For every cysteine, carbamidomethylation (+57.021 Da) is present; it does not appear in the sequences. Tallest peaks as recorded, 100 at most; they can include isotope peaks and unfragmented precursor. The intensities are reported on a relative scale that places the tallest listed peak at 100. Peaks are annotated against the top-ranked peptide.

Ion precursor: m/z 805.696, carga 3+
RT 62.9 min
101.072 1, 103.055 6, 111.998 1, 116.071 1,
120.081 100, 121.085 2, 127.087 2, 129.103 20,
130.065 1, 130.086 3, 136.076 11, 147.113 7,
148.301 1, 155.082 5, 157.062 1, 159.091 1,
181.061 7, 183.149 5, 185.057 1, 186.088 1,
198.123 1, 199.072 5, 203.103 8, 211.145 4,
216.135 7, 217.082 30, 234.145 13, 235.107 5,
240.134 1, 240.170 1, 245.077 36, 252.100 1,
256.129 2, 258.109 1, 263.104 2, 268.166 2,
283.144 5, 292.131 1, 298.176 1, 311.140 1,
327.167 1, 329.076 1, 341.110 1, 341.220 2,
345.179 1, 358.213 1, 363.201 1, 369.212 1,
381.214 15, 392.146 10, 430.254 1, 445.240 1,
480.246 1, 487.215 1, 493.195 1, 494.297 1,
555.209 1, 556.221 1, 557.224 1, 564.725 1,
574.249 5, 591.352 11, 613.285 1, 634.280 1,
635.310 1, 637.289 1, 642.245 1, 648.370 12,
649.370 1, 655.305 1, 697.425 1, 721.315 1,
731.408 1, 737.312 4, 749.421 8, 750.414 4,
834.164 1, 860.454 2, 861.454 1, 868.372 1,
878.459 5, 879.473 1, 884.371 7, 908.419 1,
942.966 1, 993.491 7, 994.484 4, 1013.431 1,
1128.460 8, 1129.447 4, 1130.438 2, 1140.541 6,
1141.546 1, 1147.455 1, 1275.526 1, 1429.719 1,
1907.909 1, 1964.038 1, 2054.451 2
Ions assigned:
y1 147.113
y2 234.145
y3 381.214
y4 494.297
y5 591.352
y6 648.370
y7 749.421
y8 878.459
y9 993.491
y10 1140.541
b2 245.077
b3 392.146
b4 555.209
b5 642.245
b8 1013.431
b9 1128.460
b9++ 564.725
b10 1275.526
b14++ 884.371
y1-H2O 129.103
y1-NH3 130.086
y2-H2O 216.135
y3-H2O 363.201
y7-H2O 731.408
y8-H2O 860.454
y11-H2O++ 635.310
b9-NH3++ 556.221
a2 217.082
int(GP-CO) 127.087
int(GP) 155.082
int(PL-CO) 183.149
int(PL) 211.145
int(FS) 235.107
int(TGP) 256.129
int(DF) 263.104
int(GPL) 268.166
int(FY-CO) 283.144
int(FY) 311.140
int(SKE-H2O) 327.167
int(SKE) 345.179
int(PLF) 358.213
int(TGPL) 369.212
int(KEND) 487.215
int(FDET) 493.195
imm(F) 120.081
imm(Y) 136.076
imm(F) isotope 121.085
y6 isotope 649.370
y8-H2O isotope 861.454
y10 isotope 1141.546
Likeliest peptide: DEFYSKENDFFDETGPLFSK
Conf.: 99%
Mods: none
Elemental formula: C111H151N23O38
Bond coverage: 16 of 19
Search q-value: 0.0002
Measured neutral mass: 2414.066 Da
Residues whose order the peaks leave open: D1-E2, K6-N8

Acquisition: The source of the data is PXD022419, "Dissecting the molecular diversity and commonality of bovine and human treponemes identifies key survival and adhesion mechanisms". Experimental condition: organism: Treponema pedis; material: cell pellet. The peptides come from proteins digested with trypsin. Mass spectrometer: Q Exactive.